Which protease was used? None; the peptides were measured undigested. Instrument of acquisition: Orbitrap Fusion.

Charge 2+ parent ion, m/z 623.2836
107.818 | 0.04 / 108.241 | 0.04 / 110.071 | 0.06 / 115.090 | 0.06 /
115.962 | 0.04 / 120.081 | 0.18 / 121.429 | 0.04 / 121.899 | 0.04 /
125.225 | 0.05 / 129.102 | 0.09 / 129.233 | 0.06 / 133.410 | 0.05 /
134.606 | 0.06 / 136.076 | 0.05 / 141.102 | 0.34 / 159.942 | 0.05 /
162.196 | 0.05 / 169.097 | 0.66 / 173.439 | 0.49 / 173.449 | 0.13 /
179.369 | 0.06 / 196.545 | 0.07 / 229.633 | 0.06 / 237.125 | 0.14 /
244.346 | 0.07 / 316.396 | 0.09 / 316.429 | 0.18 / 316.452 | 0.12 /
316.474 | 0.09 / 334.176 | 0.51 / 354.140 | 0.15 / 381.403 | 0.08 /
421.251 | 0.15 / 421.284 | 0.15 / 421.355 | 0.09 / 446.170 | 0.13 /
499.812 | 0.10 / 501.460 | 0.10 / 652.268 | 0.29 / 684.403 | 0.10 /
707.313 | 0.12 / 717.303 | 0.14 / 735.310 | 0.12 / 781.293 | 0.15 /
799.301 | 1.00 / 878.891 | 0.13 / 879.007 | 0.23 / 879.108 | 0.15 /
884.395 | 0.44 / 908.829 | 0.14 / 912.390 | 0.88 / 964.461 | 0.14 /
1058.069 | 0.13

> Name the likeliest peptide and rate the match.
SEHPNSM(ox)IPAF
P(correct): 99%

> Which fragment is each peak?
237.125: y2+, 334.176: y3+, 354.140: b3+, 652.268: b6+, 799.301: b7+, 912.390: b8+, 735.310: b7-CH4SO+, 781.293: b7-H2O+, 884.395: a8+, 446.170: internal PNSM(ox), 110.071: imm H, 120.081: imm F

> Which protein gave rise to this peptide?
Lipopolysaccharide-responsive and beige-like anchor protein (LRBA, P50851), residues 705 to 715.

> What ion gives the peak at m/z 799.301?
Ion: b7+. m/z: 799.301. Corresponds to the first 7 residues (SEHPNSM), charge 1+.

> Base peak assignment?
Assignment for m/z 799.301: b7+, i.e. the first 7 residues (SEHPNSM), charge 1+.

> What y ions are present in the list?
y2 and y3.